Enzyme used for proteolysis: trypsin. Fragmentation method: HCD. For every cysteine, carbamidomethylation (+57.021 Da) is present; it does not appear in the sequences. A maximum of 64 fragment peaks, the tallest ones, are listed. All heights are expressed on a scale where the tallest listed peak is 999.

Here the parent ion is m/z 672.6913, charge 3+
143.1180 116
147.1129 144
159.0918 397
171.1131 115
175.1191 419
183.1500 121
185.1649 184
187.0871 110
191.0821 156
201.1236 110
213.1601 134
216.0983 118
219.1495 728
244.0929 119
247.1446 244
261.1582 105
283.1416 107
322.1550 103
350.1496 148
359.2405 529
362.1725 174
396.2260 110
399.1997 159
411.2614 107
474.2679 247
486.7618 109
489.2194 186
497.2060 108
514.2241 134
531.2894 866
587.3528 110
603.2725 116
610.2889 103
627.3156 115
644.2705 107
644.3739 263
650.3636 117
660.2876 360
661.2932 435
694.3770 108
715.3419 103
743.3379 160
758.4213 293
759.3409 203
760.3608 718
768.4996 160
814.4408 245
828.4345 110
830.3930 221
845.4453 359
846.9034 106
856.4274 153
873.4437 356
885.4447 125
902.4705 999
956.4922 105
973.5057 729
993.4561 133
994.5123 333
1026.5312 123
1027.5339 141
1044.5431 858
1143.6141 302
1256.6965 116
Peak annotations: 143.1180: internal VA-CO, 171.1131: internal VA, 175.1191: y1, 185.1649: internal VL-CO, 213.1601: internal VL, 216.0983: internal AGS, 219.1495: a2, 244.0929: internal DAG, 247.1446: b2, 359.2405: y3, 362.1725: b3, 474.2679: y4, 531.2894: y5, 644.2705: b7-NH3, 644.3739: y6, 661.2932: b7, 743.3379: b8-NH3, 758.4213: y7, 760.3608: b8, 845.4453: y8, 856.4274: b9-NH3, 873.4437: b9, 902.4705: y9, 973.5057: y10, 1026.5312: b11-NH3, 1027.5339: b11-NH3+i, 1044.5431: y11, 1143.6141: y12, 1256.6965: y13
Suggested sequence: FVDAGGNVLVAAGSNIGDALR
P(correct): 0.99
Monoisotopic mass: 2015.0436 Da
Precursor error: +4.2 ppm
Bond coverage: 15 of 20
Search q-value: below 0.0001
Residues whose order the peaks leave open: F1-V2, A4-N7, A19-L20